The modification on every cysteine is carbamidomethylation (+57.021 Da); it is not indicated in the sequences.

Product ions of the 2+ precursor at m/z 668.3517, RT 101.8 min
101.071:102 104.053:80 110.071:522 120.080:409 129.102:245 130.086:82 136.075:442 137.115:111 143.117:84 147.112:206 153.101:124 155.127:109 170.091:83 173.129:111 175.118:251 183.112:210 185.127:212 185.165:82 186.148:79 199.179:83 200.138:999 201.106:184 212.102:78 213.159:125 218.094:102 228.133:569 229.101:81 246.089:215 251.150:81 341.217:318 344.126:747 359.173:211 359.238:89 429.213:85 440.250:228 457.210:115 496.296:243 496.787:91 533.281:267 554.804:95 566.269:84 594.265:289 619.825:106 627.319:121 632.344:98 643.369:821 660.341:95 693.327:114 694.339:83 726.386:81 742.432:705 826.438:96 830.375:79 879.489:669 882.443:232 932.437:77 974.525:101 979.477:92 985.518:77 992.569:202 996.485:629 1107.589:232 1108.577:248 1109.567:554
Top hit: PMDLHVFHALR
Estimated probability: 0.99
Mods: none
Precursor error: -2.2 ppm
Protein's organism: Homo sapiens
Observed mass: 1334.689 Da
Order not shown by the fragments: A9-L10
Peak assignments: 643.369 is y5, 344.126 is b3, 742.432 is y6, 879.489 is y7, 110.071 is immonium H, 120.080 is immonium F, 594.265 is b5, 175.118 is y1, 496.296 is y4, 1107.589 is y9, 440.250 is y7^2, 185.127 is AL internal, 992.569 is y8, 201.106 is a2, 457.210 is b4, 693.327 is b6, 619.825 is y10^2, 496.787 is y8^2, 359.238 is y3, 429.213 is a4, 566.269 is a5, 251.150 is LH internal, 229.101 is b2, 104.053 is immonium M

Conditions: Sample: Homo sapiens. Experimental condition: material: cultured cells; method: SILAC triplex (light, medium, heavy), Q Exactive HCD DDA; mixed cell types: embryonic stem cells, embryonic stem cell-derived MSC, bone marrow-derived MSC; extract: cytosolic protein fraction; fraction: 10. Protease for the digest: trypsin. Peptide fragmentation: HCD.